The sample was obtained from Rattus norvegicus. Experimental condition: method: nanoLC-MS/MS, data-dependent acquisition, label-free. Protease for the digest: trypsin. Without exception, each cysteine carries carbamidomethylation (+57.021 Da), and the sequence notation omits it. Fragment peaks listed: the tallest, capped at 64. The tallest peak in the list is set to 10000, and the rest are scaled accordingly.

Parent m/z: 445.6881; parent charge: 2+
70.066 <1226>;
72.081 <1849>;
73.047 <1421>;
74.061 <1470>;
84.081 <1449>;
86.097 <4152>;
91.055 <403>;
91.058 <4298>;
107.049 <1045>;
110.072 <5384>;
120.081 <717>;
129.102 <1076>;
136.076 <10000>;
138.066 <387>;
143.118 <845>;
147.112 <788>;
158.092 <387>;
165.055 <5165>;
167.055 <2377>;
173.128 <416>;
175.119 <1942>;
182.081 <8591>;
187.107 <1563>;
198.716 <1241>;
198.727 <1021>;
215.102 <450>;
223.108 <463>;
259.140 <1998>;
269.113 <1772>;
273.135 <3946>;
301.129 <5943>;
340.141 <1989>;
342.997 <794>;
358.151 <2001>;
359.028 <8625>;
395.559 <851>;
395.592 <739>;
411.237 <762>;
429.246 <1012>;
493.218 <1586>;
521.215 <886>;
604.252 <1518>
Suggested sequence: HYGYTSY [almost certain]
PTMs: none; Molecular formula: C42H51N9O13; Intensity explained: 48%; Protein: Cathepsin B (Ctsb, P00787); Protein positions: 224-230; Neutral mass: 889.362 Da; Cleavage: one end was not made by the enzyme; Order taken from the database: H1-Y2
Assignments:
74.061 imm(T)
110.072 imm(H)
136.076 imm(Y)
182.081 y1
269.113 y2
273.135 a2
301.129 b2
340.141 b3-18
358.151 b3
493.218 a4
521.215 b4
604.252 b5-18